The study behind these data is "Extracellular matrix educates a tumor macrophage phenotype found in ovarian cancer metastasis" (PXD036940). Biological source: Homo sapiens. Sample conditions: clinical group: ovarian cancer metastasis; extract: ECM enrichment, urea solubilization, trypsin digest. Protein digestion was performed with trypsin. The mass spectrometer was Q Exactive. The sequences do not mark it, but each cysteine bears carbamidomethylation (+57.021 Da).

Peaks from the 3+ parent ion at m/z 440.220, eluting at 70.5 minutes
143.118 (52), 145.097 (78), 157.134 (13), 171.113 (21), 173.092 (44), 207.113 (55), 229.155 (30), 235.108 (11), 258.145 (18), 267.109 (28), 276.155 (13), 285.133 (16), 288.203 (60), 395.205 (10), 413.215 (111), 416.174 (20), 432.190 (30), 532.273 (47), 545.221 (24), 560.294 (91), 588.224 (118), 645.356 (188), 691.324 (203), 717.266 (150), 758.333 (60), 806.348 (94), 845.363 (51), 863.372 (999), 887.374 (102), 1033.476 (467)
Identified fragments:
y2+ +EK 276.155
y3+ +H 413.215
y3++ 207.113
y5+ +MF 691.324
y6+ +D 806.348
y7+ +G 863.372
y7++ 432.190
y9+ +GI 1033.476
b2+ +TA 173.092
y2-H2O+ 258.145
y3-H2O+ 395.205
y7-H2O+ 845.363
a2+ 145.097
int. IG-CO 143.118
int. IG 171.113
int. HE 267.109
int. FH 285.133
int. MFH 416.174
int. MFHE 545.221
Likeliest peptide: TAIGIGDMFHEK
Estimated probability: 99%
Runners-up: nothing close
Mods: none
Theoretical neutral mass: 1317.6387 Da
Intensity explained: 73%
Bonds covered: 7 of 11
Residues whose order the peaks leave open: T1-A2, G4-I5, M8-F9, E11-K12